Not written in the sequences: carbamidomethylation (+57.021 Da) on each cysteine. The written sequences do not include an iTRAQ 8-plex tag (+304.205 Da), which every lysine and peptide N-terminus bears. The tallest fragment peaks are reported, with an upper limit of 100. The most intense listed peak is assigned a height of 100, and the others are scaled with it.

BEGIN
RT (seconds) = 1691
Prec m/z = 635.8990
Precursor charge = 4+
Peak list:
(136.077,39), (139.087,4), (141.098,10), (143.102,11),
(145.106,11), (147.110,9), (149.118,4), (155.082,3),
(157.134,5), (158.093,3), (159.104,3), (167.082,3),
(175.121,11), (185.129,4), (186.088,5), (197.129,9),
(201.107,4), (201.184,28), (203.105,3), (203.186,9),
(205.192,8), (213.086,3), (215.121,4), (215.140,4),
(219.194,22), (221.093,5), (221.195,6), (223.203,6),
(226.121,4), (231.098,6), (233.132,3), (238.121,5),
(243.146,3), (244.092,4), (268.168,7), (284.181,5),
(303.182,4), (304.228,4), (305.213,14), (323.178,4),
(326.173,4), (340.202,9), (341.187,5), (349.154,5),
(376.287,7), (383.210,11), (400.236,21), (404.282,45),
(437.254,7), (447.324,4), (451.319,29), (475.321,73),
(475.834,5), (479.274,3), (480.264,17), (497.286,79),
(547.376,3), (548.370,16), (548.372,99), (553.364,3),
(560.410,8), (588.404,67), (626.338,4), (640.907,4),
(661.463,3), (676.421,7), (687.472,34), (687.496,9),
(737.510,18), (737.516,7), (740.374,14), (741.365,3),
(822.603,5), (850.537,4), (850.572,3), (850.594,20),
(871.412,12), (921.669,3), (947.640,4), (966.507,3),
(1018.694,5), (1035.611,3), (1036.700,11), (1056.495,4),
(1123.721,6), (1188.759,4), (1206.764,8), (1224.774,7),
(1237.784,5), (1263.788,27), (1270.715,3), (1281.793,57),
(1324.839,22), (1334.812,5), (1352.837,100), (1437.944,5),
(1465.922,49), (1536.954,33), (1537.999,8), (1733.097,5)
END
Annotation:
305.213	whole tag
451.319	y1
548.370	y2
553.364	b5-H2O²⁺
661.463	y3
737.516	b1
822.603	a2
850.594	b2
921.669	a3
1018.694	b4-H2O
1036.700	b4
1123.721	b5
1188.759	y8
1206.764	b6-H2O
1224.774	b6
1263.788	b7-H2O
1281.793	b7
1324.839	a8
1334.812	b8-H2O
1352.837	b8
1465.922	b9
1536.954	b10
1733.097	b12-H2O
Sequence: KIVSSTGALALTEIPK
Conf.: 99%
PTMs: only the fixed ones
Theoretical neutral mass: 2539.5717 Da
Matched intensity: 33%
Bond coverage: 12 of 15
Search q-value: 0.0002
Measured neutral mass: 2539.567 Da
Residues the ladder does not order: V3-S4, L11-E13
Probable co-eluting peptide: VALVYGQMNEPPGAR, charge 3, m/z 636.01; its peaks: y1 175.121, b2 475.321, y5 497.286, b3 588.404, b4 687.472, y7 740.374, b5 850.537, y8 871.412, b7 1035.611, y10 1056.495

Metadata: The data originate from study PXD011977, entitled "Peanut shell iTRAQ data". Species of origin: Arachis hypogaea. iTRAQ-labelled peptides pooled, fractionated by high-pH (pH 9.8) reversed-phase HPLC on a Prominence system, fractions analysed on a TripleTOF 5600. Enzymatic digestion was performed using trypsin. The mass spectrometer was TripleTOF 5600.